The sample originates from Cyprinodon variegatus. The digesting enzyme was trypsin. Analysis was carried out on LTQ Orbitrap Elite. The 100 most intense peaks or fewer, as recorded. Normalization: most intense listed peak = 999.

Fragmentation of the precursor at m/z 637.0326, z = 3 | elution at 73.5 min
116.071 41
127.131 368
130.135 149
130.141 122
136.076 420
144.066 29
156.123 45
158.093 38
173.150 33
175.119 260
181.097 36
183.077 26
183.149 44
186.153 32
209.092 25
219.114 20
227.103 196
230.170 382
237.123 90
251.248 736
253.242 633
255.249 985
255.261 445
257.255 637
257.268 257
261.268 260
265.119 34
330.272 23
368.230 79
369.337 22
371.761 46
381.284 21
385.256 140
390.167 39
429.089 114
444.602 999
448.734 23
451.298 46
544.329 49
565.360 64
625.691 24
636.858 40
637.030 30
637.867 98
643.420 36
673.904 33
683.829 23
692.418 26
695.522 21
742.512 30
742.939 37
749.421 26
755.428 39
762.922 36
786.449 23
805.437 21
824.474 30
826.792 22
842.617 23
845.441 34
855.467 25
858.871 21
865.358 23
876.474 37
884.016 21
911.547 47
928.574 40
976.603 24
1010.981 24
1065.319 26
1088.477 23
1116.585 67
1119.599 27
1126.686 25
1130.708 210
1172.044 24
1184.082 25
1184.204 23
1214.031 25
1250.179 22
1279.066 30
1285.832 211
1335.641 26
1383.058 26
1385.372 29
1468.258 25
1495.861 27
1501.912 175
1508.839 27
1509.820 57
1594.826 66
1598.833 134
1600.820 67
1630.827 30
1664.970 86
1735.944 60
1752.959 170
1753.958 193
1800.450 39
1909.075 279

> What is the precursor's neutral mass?
With 1.00728 as the proton mass, (m/z − 1.00728) × 3 = 1908.076 Da.

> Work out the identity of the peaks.
175.119: y1+, 385.256: y3+, 742.512: y4+, 371.761: y4++, 928.574: y6+, 1285.832: y7+, 643.420: y7++, 1501.912: y9+, 1664.970: y10+, 144.066: b1+, 762.922: b9++, 158.093: y1-NH3+, 368.230: y3-NH3+, 911.547: y6-NH3+, 692.418: y8-NH3++, 742.939: y9-NH3++, 824.474: y10-NH3++, 227.103: b2-H2O+, 390.167: b3-H2O+, 116.071: a1+, 637.030: parent+++, 1909.075: parent+, 136.076: immonium Y, 230.170: cleaved tag, 127.131: tag reporter, 130.135: tag reporter, 130.141: tag reporter

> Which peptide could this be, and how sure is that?
[Acetyl]-TTYTDK[TMT6plex]GEK[TMT6plex]PLR
Confidence: 0.99
Other contenders: nothing close

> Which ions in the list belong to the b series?
b1 and b9.

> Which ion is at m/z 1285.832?
Ion: y7+. m/z: 1285.832. Corresponds to the last 7 residues (KGEKPLR), charge 1+.

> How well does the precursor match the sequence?
Referenced to the computed m/z of 637.0314, the error is +2.0 ppm.

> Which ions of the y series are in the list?
y1, y3, y4, y6, y7, y9 and y10.